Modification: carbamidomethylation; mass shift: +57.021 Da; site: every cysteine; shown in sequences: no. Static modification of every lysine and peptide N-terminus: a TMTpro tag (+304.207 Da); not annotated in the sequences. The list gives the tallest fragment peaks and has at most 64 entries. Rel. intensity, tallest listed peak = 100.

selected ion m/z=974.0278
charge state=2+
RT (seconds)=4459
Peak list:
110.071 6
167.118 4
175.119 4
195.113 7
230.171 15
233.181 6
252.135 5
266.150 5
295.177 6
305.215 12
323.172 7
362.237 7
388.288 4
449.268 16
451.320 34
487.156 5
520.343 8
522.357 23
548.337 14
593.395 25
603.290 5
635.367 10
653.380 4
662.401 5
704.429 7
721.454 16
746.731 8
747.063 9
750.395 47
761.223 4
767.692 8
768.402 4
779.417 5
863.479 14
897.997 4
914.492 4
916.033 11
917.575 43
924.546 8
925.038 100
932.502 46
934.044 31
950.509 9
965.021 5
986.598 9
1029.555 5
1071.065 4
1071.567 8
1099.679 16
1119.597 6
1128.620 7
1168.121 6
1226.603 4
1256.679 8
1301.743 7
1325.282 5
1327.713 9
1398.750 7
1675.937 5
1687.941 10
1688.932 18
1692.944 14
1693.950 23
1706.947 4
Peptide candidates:
1. GSVSDIS(+79.97)PVQAAK 99%
Mods: phosphorylation on S7; Theoretical neutral mass: 1946.0371 Da; Precursor mass error: +2.0 ppm; Explained intensity: 63%; Precursor neutral mass: 1946.041 Da; Residues the ladder does not order: P8-V9
Matched peaks: intact tag = 305.215, b1 = 362.237, b2 = 449.268, y1 = 451.320, a3 = 520.343, y2 = 522.357, b3 = 548.337, y3 = 593.395, b4 = 635.367, y4-NH3 = 704.429, y4 = 721.454, b5 = 750.395, b6 = 863.479, y6 = 917.575, precursor-H3PO4++ = 925.038, b7-H3PO4 = 932.502, precursor-H2O++ = 965.021, y7-H3PO4 = 986.598, b8-H3PO4 = 1029.555, y8-H3PO4 = 1099.679, b9-H3PO4 = 1128.620, b9 = 1226.603, b10-H3PO4 = 1256.679, y10-H3PO4 = 1301.743, b11-H3PO4 = 1327.713, b12-H3PO4 = 1398.750

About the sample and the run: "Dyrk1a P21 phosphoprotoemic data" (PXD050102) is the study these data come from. Species of origin: Mus musculus. The study characterises knock-in mice carrying a human autism-linked Dyrk1a frameshift mutation (I48K) and tests whether early chronic lithium treatment rescues their phenotypes. Whole-brain phospho-proteomes were compared between wild-type and mutant mice, vehicle- or lithium-treated, at postnatal day 21. Only two fraction runs are deposited, so each run likely holds several conditions. Whole brains snap-frozen, trypsin-digested, fractionated by solid-phase extraction; phosphopeptides enriched by site-specific antibody immunoaffinity (protein A beads); LC-MS/MS on Orbitrap Fusion. The sample: material: whole brain; time: postnatal day 21; extract: phosphopeptide immunoaffinity enrichment. Cleavage enzyme: trypsin. Run on Orbitrap Fusion, fragmented with HCD.